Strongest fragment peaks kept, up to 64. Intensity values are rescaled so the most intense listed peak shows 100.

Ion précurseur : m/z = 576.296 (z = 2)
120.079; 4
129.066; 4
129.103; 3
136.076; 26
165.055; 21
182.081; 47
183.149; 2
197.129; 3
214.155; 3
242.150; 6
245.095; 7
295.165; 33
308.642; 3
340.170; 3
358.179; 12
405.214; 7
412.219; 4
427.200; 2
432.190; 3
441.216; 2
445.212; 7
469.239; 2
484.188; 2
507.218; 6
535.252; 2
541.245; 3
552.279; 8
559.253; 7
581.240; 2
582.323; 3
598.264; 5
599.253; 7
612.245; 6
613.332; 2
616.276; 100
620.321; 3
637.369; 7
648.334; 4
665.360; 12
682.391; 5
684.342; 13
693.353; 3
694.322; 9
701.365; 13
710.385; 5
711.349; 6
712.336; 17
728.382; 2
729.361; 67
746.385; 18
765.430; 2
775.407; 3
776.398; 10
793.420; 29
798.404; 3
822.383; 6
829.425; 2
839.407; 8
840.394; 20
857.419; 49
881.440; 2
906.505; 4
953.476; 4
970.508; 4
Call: M[Oxidation]PLSNGLQLY
Conf.: 0.99
Modified residues: oxidation on M1; Molecular formula: C51H82N12O16S; Monoisotopic mass: 1150.5692 Da; Share of listed intensity explained: 78%; Backbone bonds with an ion: 8 of 9; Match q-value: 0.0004; Protein match: SLAIN motif-containing protein 1 (SLAIN1, Q8ND83); Protein positions: 490-499; Taxon: Homo sapiens
Fragment ions:
120.079; 4 <?>
129.066; 4 <?>
129.103; 3 <?>
136.076; 26 <imm(Y)>
165.055; 21 <?>
182.081; 47 <y1>
183.149; 2 <?>
197.129; 3 <?>
214.155; 3 <internal LQ-28>
242.150; 6 <internal LQ>
245.095; 7 <b2>
295.165; 33 <y2>
308.642; 3 <?>
340.170; 3 <b3-18>
358.179; 12 <b3>
405.214; 7 <y3-18>
412.219; 4 <internal PLSN>
427.200; 2 <b4-18>
432.190; 3 <?>
441.216; 2 <?>
445.212; 7 <b4>
469.239; 2 <internal PLSNG>
484.188; 2 <?>
507.218; 6 <?>
535.252; 2 <?>
541.245; 3 <b5-18>
552.279; 8 <b6-64>
559.253; 7 <b5>
581.240; 2 <?>
582.323; 3 <internal PLSNGL>
598.264; 5 <b6-18>
599.253; 7 <b6-17>
612.245; 6 <?>
613.332; 2 <?>
616.276; 100 <b6>
620.321; 3 <?>
637.369; 7 <?>
648.334; 4 <?>
665.360; 12 <b7-64>
682.391; 5 <?>
684.342; 13 <?>
693.353; 3 <?>
694.322; 9 <?>
701.365; 13 <a7>
710.385; 5 <?>
711.349; 6 <b7-18>
712.336; 17 <b7-17>
728.382; 2 <?>
729.361; 67 <b7>
746.385; 18 <?>
765.430; 2 <?>
775.407; 3 <?>
776.398; 10 <y7-18>
793.420; 29 <b8-64>
798.404; 3 <?>
822.383; 6 <?>
829.425; 2 <a8>
839.407; 8 <b8-18>
840.394; 20 <b8-17>
857.419; 49 <b8>
881.440; 2 <?>
906.505; 4 <b9-64>
953.476; 4 <b9-17>
970.508; 4 <b9>

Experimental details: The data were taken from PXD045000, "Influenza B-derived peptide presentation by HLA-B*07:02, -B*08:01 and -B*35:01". The sample was prepared from Homo sapiens. Experimental condition: strain: C1R.B*35:01; material: B-lymphoblastoid cells; genotype: transfected with HLA-B*35:01; treatment: uninfected; extract: HLA class I peptides immunopurified with W6/32 antibody; fraction: pool 6. The samples were not digested with a protease. Note that the instrument was Q Exactive.